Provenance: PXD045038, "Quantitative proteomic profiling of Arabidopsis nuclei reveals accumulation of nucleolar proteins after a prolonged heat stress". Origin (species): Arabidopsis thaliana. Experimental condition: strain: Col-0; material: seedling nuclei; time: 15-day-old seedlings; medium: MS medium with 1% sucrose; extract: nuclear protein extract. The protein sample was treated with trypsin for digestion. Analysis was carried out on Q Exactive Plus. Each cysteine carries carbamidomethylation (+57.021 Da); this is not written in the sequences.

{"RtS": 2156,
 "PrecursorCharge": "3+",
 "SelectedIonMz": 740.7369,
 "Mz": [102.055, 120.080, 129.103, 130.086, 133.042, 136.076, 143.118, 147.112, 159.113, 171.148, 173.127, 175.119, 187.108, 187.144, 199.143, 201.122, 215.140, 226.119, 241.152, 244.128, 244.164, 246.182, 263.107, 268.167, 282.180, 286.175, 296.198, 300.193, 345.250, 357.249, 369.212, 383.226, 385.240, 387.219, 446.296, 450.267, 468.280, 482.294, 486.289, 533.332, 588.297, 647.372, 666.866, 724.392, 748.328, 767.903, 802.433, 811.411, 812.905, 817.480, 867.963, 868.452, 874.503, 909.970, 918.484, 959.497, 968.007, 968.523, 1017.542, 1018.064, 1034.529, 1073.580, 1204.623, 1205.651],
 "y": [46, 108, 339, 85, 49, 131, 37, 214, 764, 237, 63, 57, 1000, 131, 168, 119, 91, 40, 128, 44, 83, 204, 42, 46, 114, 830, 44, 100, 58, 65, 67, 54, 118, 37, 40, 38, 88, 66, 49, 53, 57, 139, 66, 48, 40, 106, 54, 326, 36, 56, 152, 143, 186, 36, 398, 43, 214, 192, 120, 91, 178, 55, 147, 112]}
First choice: SVVVTLSSDKGLCGGINSTVVK
Reliability: 99%
Mods: only the fixed ones; Precursor mass error: +2.6 ppm; Explained intensity: 80%; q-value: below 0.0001
Peak annotations: y1 +K = 147.112, y2 +V = 246.182, y3 +V = 345.250, y3^2+ = 173.127, y4 +T = 446.296, y5 +S = 533.332, y6 +N = 647.372, y8 +GI = 817.480, y9 +G = 874.503, y10 +C = 1034.529, y12 +GL = 1204.623, y13^2+ +K = 666.866, y14^2+ +D = 724.392, y15^2+ +S = 767.903, y16^2+ +S = 811.411, y17^2+ +L = 867.963, y18^2+ +T = 918.484, y19^2+ +V = 968.007, y20^2+ +V = 1017.542, b2 +SV = 187.108, b3 +V = 286.175, b4 +V = 385.240, b5 +T = 486.289, b11 = 1073.580, y1-H2O = 129.103, y1-NH3 = 130.086, y4-NH3^2+ = 215.140, y18-NH3^2+ = 909.970, y19-NH3^2+ = 959.497, b3-H2O = 268.167, b5-H2O = 468.280, a2 = 159.113, a4 = 357.249, internal VV-CO = 171.148, internal VV = 199.143, internal VT = 201.122, internal DK = 244.128, internal VVT-H2O = 282.180, internal VVT = 300.193, C(cam) immonium = 133.042